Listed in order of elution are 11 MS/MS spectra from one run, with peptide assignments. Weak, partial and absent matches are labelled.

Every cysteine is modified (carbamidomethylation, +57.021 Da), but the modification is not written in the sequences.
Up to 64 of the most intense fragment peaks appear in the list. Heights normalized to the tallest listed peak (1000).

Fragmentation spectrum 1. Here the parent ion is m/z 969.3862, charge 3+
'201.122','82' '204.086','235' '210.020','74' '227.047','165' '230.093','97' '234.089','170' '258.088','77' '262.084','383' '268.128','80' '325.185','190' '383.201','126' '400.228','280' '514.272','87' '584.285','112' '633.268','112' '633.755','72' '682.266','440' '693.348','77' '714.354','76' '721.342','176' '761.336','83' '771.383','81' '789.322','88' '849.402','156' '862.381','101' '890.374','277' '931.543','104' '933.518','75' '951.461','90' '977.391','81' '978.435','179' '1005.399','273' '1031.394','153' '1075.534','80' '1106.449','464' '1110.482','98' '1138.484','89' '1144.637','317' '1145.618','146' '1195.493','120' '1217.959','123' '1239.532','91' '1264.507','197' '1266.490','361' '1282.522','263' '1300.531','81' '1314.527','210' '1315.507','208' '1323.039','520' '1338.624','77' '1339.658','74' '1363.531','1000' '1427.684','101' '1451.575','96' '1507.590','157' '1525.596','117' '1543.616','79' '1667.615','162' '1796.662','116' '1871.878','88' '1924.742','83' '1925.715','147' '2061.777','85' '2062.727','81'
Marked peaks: 400.228 y3 +PQR, 514.272 y4 +N, 761.336 y6 +CS, 890.374 y7 +T(fo), 1005.399 y8 +D, 1106.449 y9 +T, 1266.490 y10 +C, 633.755 y10^2+, 1363.531 y11 +P, 682.266 y11^2+, 1507.590 y13 +GS, 1667.615 y14 +C, 1796.662 y15 +E, 1924.742 y16 +Q, 2061.777 y17 +H, 1031.394 y17^2+, 1217.959 y20^2+ +NMQ, 1323.039 y22^2+ +PL, 262.084 b2 +TC, 1110.482 b9, 1239.532 b10 +E, 1543.616 b13 +CGS, 383.201 y3-NH3, 584.285 y5-NH3, 1314.527 y22-NH3^2+, 1525.596 b13-H2O, 234.089 a2, 230.093 int(CP-CO), 258.088 int(CP), 325.185 int(PLN), 721.342 int(PLNMQH)
Peptide candidates: {"TCPLNMQHQECGSPCTDT(fo)CSNPQR": 0.65, "TCPLNMQHQECGSPCTDTCS(fo)NPQR": 0.20}
The doubt is over which residue is modified.

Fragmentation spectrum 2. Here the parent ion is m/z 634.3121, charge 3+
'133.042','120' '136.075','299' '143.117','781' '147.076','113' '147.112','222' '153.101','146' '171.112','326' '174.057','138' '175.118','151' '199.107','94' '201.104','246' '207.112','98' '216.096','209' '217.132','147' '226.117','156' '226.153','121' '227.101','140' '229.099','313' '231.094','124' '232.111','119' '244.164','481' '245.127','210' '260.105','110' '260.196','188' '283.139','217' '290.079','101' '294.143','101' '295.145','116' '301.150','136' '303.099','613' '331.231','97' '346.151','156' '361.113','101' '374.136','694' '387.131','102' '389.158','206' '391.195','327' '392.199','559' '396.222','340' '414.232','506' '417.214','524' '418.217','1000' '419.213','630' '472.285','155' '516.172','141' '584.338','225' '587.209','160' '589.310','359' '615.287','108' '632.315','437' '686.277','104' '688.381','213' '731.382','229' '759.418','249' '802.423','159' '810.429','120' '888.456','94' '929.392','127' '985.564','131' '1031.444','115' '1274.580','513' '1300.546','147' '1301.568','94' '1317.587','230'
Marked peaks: 147.112 y1 +K, 244.164 y2 +P, 472.285 y4 +GK(carb), 632.315 y5 +C, 731.382 y6 +V, 802.423 y7 +A, 1317.587 y11, 171.112 b2 +AV, 584.338 b6, 810.429 b8 +PE, 226.153 y2-H2O, 615.287 y5-NH3, 153.101 b2-H2O, 143.117 a2, 301.150 int(GDK), 361.113 int(CEA), 387.131 int(PEC), 389.158 int(CGK(carb)), 414.232 int(GDKL), 516.172 int(PECE), 587.209 int(PECEA), 686.277 int(PECEAV), 133.042 imm. C(cam)
Peptide candidates: {"AVGDKLPECEAVCGK(carb)PK": 0.90}

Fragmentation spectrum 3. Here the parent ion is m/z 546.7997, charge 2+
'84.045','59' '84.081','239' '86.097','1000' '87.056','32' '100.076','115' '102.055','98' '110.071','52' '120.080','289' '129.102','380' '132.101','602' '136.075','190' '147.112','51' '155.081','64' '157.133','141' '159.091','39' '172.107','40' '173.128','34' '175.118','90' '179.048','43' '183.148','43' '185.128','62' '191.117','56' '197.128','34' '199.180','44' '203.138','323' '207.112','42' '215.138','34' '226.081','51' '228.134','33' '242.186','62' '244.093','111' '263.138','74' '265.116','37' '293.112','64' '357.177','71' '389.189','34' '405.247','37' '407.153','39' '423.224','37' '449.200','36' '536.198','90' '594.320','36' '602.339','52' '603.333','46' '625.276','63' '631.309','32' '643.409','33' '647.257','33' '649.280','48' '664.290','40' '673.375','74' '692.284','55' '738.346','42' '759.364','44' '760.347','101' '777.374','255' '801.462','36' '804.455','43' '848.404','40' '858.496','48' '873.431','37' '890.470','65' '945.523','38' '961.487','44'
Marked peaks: 132.101 y1 +L, 203.138 y2 +A, 242.186 b2 +LK, 405.247 b3 +Y, 777.374 b6 +ENE, 389.189 b6^2+, 890.470 b7 +L, 961.487 b8 +A, 185.128 y2-H2O, 631.309 b5-NH3, 759.364 b6-H2O, 760.347 b6-NH3, 873.431 b7-NH3, 226.081 int(EN-H2O), 244.093 int(EN), 265.116 int(YE-CO), 293.112 int(YE), 357.177 int(NEL), 407.153 int(YEN), 536.198 int(YENE), 84.045 imm. E-H2O, 84.081 imm. K-NH3, 86.097 imm. L/I, 87.056 imm. N, 102.055 imm. E, 136.075 imm. Y
Peptide candidates: {"LKYENELAL": 0.98}

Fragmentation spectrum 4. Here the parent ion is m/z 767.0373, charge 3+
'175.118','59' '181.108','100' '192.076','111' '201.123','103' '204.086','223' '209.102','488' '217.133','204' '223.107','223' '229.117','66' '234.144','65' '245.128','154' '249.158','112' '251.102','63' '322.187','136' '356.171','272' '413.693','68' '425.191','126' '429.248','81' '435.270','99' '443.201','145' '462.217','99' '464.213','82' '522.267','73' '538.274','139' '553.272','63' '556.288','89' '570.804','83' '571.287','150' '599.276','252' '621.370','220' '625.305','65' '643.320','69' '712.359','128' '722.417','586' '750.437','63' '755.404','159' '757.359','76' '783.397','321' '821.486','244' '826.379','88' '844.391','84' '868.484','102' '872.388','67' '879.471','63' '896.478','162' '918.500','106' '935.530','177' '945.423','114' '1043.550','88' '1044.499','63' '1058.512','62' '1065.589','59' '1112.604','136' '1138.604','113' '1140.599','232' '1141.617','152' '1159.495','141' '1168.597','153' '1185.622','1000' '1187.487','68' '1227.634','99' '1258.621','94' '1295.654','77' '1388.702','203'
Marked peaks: 462.217 y4, 599.276 y5 +H, 712.359 y6 +I, 783.397 y7 +A, 896.478 y8 +I, 1043.550 y9 +F, 1140.599 y10 +P, 570.804 y10^2+, 209.102 b2 +AH, 356.171 b3 +F, 443.201 b4 +S, 556.288 b5 +I, 643.320 b6 +S, 757.359 b7 +N, 844.391 b8 +S, 1159.495 b11 +AED, 425.191 b4-H2O, 538.274 b5-H2O, 625.305 b6-H2O, 826.379 b8-H2O, 413.693 b8-H2O^2+, 181.108 a2, 322.187 int(AIH), 429.248 int(PFIA), 435.270 int(IAIH)
Peptide candidates: {"AHFSISNSAEDPFIAIHAES(fo)K": 0.50, "none of these": 0.50}

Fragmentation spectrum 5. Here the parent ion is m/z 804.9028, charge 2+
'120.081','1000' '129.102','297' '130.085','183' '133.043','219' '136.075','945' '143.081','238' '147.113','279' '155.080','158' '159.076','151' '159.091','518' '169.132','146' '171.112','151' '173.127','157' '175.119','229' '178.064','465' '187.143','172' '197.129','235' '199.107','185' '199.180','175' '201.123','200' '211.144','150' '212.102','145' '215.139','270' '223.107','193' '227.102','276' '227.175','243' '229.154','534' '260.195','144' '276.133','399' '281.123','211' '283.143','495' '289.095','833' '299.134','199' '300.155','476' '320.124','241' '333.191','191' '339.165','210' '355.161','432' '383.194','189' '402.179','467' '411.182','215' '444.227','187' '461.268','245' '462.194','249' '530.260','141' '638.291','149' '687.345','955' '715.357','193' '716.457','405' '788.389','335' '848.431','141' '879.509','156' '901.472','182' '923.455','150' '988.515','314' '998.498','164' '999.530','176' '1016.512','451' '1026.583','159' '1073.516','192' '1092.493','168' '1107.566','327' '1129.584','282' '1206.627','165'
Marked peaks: 175.119 y1 +R, 715.357 y5, 1016.512 y8 +SLT, 143.081 b2 +AA, 998.498 y8-H2O, 212.102 b3-H2O, 299.134 b4-H2O, 462.194 b5-H2O, 136.075 imm. Y, 159.091 imm. W
Peptide candidates: {"AASSYLSLTPEQWR": 0.80, "none of these": 0.20}

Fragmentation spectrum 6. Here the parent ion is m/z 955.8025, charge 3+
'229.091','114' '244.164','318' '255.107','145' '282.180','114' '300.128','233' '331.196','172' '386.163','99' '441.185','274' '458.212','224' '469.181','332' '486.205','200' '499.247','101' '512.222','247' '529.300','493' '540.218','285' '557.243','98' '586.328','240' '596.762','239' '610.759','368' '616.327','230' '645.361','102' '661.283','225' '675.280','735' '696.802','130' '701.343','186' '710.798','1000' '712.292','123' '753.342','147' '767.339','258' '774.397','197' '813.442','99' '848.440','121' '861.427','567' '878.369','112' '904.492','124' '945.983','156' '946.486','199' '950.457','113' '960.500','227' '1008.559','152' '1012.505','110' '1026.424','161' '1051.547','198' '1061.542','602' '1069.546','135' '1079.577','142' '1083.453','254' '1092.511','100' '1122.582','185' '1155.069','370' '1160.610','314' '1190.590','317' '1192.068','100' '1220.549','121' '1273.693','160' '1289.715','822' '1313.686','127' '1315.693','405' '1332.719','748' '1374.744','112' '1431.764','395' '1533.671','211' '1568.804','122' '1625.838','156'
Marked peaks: 1051.547 y8, 1122.582 y9 +A, 1332.719 y11 +PL, 1026.424 b9, 1083.453 b10 +G, 610.759 b11^2+ +H, 675.280 b12^2+ +E, 710.798 b13^2+ +A, 1533.671 b14 +L, 767.339 b14^2+, 1315.693 y11-NH3, 282.180 int(ALP)
Peptide candidates: {"KGDTFSCMVGHEALPLAFTQK(carb)TIDR": 0.35, "none of these": 0.65}

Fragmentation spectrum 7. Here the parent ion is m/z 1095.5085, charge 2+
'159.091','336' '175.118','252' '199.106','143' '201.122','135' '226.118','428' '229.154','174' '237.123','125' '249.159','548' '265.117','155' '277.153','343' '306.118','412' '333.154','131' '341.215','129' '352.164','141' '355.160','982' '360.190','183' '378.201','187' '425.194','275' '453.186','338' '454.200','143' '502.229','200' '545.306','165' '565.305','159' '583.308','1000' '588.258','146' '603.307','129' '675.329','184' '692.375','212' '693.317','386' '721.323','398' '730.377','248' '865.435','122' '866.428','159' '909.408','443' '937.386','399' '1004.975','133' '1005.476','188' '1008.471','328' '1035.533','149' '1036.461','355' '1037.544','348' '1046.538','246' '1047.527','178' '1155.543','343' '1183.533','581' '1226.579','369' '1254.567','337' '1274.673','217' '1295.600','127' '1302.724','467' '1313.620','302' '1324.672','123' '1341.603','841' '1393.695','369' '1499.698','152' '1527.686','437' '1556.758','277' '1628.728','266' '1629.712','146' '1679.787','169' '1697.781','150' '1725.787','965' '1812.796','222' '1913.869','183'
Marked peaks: 175.118 y1 +R, 721.323 y6, 937.386 y8 +TD, 1036.461 y9 +V, 1183.533 y10 +F, 1254.567 y11 +A, 1341.603 y12 +S, 1527.686 y13 +W, 1628.728 y14 +T, 1725.787 y15 +P, 1812.796 y16 +S, 1913.869 y17 +T, 277.153 b2 +IY, 378.201 b3 +T, 360.190 b3-H2O, 249.159 a2, 159.091 imm. W
Peptide candidates: {"IYTSPTWSAFVTDS(fo)SWSAR": 0.30, "IYTSPTWSAFVTDSS(fo)WSAR": 0.25, "IYTSPTWSAFVTDSSWS(fo)AR": 0.25, "none of these": 0.20}
The doubt is over which residue is modified.

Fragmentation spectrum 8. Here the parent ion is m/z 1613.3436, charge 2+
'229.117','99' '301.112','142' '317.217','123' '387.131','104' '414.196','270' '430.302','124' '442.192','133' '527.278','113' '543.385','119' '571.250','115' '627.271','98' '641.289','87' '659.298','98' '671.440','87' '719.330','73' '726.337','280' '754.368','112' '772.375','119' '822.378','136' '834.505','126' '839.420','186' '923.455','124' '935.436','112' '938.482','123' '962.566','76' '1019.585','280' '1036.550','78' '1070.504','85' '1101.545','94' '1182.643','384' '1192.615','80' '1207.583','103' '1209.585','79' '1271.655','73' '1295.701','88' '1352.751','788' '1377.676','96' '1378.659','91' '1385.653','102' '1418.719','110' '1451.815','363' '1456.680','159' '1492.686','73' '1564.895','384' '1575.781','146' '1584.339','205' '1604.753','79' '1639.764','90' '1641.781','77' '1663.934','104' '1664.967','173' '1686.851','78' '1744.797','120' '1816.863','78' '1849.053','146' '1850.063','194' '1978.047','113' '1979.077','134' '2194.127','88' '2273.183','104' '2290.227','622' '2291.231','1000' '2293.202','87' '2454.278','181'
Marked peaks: 317.217 y3 +GIK, 430.302 y4 +L, 543.385 y5 +L, 671.440 y6 +Q, 834.505 y7 +Y, 962.566 y8 +Q, 1019.585 y9 +G, 1182.643 y10 +Y, 1352.751 y12 +GI, 1451.815 y13 +V, 1564.895 y14 +L, 1979.077 y18, 2291.231 y21 +PSQ, 2454.278 y22 +Y, 229.117 b2 +LD, 414.196 b4 +GQ, 527.278 b5 +I, 772.375 b8 +SSA, 935.436 b9 +Y, 2273.183 y21-H2O, 754.368 b8-H2O, 301.112 int(DGQ), 442.192 int(PSQE)
Peptide candidates: {"LDGQISSAYPSQEGQ(deam)VLVGIYGQYQLLGIK": 0.40, "LDGQISSAYPSQEGQVLVGIYGQYQLLGIK isolated at M+1": 0.20, "LDGQISSAYPSQ(deam)EGQVLVGIYGQYQLLGIK": 0.15, "none of these": 0.25}

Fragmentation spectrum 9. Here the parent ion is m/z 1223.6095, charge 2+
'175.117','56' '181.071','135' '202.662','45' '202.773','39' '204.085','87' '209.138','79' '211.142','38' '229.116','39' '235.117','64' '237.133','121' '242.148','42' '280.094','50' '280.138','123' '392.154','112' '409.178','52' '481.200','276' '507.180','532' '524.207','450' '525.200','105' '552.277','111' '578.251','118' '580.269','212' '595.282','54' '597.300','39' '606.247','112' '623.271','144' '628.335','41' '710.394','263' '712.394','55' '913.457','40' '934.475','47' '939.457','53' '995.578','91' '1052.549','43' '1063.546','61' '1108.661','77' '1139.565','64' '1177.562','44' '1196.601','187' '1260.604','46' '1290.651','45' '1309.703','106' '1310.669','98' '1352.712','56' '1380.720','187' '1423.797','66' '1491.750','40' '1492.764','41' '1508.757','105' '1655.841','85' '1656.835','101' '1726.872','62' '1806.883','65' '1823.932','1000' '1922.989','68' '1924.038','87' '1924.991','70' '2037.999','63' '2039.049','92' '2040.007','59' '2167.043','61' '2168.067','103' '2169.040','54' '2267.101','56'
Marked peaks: 175.117 y1 +R, 597.300 y4 +QFF, 710.394 y5 +L, 939.457 y7 +ND, 1052.549 y8 +L, 1139.565 y9 +S, 1196.601 y10 +G, 1309.703 y11 +L, 1380.720 y12 +A, 1508.757 y13 +Q, 1655.841 y14 +F, 1726.872 y15 +A, 1823.932 y16 +P, 1922.989 y17 +V, 2037.999 y18 +D, 2167.043 y19 +E, 181.071 b1 +(carb)-H, 280.138 b2 +V, 409.178 b3 +E, 524.207 b4 +D, 623.271 b5 +V, 1491.750 y13-NH3, 1806.883 y16-NH3, 595.282 a5, 229.116 int(VE), 242.148 int(LQ), 628.335 int(PAFQAL), 1492.764 y13-NH3 13C, 1656.835 y14 13C
Peptide candidates: {"(carb)-HVEDVPAFQALGSLNDLQFFR": 0.90}

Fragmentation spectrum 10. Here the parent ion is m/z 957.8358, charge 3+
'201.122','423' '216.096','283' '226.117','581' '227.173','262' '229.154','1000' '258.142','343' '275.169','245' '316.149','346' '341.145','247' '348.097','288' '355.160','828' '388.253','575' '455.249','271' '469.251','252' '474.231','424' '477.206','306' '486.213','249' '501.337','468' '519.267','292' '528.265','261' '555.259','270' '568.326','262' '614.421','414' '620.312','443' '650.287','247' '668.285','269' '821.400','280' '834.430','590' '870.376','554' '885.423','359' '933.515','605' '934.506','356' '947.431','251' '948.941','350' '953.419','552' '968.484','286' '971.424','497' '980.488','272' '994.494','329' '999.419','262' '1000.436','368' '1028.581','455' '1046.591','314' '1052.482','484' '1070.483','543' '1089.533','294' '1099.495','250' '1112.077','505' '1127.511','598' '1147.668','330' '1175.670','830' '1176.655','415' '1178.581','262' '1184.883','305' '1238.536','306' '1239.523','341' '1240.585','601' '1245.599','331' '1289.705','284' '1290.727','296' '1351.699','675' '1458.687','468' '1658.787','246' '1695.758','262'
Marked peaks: 275.169 y2 +QK, 388.253 y3 +L, 501.337 y4 +L, 614.421 y5 +L, 1028.581 y9, 1175.670 y10 +F, 668.285 b7, 870.376 b9 +MA, 971.424 b10 +T, 486.213 b10^2+, 1070.483 b11 +V, 1127.511 b12 +G, 1240.585 b13 +L, 258.142 y2-NH3, 650.287 b7-H2O, 953.419 b10-H2O, 477.206 b10-H2O^2+, 1052.482 b11-H2O, 555.259 b12-H2O^2+
Peptide candidates: {"HVGTEGSMATVGLSQQLFDS(fo)ALLLLQK": 0.35, "none of these": 0.65}

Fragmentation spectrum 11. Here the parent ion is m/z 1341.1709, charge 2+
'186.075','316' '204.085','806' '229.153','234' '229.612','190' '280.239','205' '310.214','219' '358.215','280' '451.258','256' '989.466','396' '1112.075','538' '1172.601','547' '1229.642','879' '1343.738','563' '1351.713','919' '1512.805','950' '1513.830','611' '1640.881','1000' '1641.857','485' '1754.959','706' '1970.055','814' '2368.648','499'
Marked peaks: -
Peptide candidates: no confident match

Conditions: The sample analysed here came from Homo sapiens. Sample details: material: saliva. The sample was digested using trypsin. Data were collected with HCD fragmentation on Q Exactive.